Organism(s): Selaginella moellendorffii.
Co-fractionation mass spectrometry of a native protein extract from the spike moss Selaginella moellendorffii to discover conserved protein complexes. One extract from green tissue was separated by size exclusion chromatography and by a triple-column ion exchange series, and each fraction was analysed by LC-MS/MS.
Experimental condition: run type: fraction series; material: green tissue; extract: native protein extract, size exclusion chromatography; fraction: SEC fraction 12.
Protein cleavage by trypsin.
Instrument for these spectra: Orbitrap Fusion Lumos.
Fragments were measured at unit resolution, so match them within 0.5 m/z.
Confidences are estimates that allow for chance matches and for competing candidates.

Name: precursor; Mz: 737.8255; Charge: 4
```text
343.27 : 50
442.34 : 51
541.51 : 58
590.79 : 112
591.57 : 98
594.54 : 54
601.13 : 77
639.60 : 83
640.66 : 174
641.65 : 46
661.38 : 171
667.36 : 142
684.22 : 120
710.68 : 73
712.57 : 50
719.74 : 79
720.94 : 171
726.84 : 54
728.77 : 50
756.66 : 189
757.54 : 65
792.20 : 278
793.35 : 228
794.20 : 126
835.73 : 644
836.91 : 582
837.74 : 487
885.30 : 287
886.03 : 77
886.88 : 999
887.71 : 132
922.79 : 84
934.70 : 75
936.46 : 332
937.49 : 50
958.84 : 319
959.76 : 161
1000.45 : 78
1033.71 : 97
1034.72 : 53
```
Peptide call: DKGEEFEVVFVSADNDEDAFEEYHK
Assignment confidence: highly likely
Formula: C130H182N30O49; Precursor error: +1.9 ppm; Explained intensity: 33%; Bonds covered: 5 of 24; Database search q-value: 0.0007; Precursor neutral mass: 2947.273 Da
Marked peaks:
590.79  b10++
639.60  y16+++
640.66  b11++
684.22  b12++
756.66  y12++
792.20  y13++
835.73  y14++
885.30  y15++
958.84  y16++
1033.71  b9
1034.72  b9 iso1